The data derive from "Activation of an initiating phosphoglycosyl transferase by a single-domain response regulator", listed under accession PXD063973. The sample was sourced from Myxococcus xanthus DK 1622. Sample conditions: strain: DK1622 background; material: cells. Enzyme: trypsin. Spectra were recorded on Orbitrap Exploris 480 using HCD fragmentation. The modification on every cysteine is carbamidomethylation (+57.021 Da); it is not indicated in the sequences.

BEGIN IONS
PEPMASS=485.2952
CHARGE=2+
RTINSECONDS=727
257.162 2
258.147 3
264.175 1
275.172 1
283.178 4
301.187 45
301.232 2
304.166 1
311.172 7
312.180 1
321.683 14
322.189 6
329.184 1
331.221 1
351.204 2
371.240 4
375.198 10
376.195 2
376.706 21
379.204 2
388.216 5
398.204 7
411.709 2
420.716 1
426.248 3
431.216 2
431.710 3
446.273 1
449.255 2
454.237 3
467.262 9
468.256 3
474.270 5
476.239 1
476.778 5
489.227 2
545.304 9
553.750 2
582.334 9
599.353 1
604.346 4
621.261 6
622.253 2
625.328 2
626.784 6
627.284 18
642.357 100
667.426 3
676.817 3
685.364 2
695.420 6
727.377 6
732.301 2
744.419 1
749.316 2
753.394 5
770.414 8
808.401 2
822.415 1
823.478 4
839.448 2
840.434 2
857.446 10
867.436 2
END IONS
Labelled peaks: y2-H2O at 257.162, y2-NH3 at 258.147, y2 at 275.172, b3 at 371.240, precursor-NH3^2 at 476.778, b5 at 582.334, y5 at 599.353, a6 at 667.426, b6 at 695.420, b7 at 823.478
Leading candidate: RTLPNLQK
ID confidence: probable
Could also be: none in contention
Modified residues: none
Elemental formula: C42H76N14O12
Mass error: -0.9 ppm
Intensity explained: 10%
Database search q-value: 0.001
From protein: Large ribosomal subunit protein bL28 (rpmB, Q1D8W1)
Position in protein: 28-35
Taxon: Myxococcus xanthus
Observed mass: 968.576 Da
Order taken from the database: R1-L3, P4-N5
Likely co-fragmented peptide: LSQPAVAER (2+), giving b3 at 329.184, y3 at 375.198, y4 at 474.270, y5 at 545.304, y6 at 642.357, y7 at 770.414, y8 at 857.446